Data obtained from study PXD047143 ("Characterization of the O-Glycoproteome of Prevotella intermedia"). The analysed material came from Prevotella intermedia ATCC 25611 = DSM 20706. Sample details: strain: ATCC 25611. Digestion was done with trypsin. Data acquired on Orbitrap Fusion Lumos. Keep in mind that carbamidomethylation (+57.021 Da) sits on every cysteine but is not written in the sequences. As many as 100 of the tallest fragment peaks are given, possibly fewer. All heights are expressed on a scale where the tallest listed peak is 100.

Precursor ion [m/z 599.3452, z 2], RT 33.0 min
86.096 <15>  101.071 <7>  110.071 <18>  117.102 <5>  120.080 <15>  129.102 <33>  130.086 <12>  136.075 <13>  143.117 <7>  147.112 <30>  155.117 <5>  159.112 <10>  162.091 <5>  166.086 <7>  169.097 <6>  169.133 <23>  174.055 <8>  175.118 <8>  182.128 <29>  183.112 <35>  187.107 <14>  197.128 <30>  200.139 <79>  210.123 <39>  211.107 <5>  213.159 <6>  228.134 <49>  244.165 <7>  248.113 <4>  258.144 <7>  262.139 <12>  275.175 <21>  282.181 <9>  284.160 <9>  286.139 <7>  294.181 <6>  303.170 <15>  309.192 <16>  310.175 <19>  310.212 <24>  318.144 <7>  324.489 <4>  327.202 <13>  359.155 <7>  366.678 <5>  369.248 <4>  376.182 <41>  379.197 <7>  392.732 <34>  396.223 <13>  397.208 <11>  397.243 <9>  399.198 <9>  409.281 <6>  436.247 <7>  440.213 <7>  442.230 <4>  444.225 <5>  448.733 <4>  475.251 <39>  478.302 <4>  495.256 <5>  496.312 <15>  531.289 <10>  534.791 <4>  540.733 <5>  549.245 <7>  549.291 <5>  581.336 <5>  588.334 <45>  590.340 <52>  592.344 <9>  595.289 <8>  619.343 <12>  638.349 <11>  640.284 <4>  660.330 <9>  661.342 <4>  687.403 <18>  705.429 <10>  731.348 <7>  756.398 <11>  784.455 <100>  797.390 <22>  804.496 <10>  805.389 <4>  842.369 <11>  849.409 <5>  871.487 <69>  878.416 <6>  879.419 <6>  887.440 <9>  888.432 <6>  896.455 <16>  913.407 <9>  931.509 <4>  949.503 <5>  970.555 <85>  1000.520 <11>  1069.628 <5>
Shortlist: {"QVVSPVLVNDK": "99%"}
Modifications: none | Molecular formula: C53H92N14O17 | Monoisotopic mass: 1196.6765 Da | Share of listed intensity explained: 67% | Protein match: Phosphoribosylformylglycinamidine synthase (purL, A0A2G8IAN7) | Organism: Prevotella intermedia | Observed mass: 1196.676 Da | Stretches of unproven order: none
Matched peaks: 86.10 -> imm L/I; 101.07 -> a1+; 129.10 -> y1-H2O+; 130.09 -> y1-NH3+; 147.11 -> y1+; 159.11 -> int VS-CO; 169.10 -> int VS-H2O; 169.13 -> int PV-CO; 187.11 -> int VS; 197.13 -> int PV; 200.14 -> a2+; 210.12 -> b2-H2O+; 211.11 -> b2-NH3+; 213.16 -> int VL; 228.13 -> b2+; 262.14 -> y2+; 284.16 -> int VSP; 309.19 -> b3-H2O+; 310.18 -> b3-NH3+; 310.21 -> int PVL; 327.20 -> b3+; 359.16 -> y3-NH3+; 376.18 -> y3+; 392.73 -> y7++; 396.22 -> b4-H2O+; 397.21 -> b4-NH3+; 397.24 -> int SPVL; 409.28 -> int PVLV; 436.25 -> y8++; 442.23 -> int LVND; 475.25 -> y4+; 588.33 -> y5+; 590.34 -> prec-H2O++; 592.34 -> b6-H2O+; 638.35 -> int PVLVND; 687.40 -> y6+; 705.43 -> b7-H2O+; 784.46 -> y7+; 804.50 -> b8-H2O+; 871.49 -> y8+; 970.56 -> y9+; 1069.63 -> y10+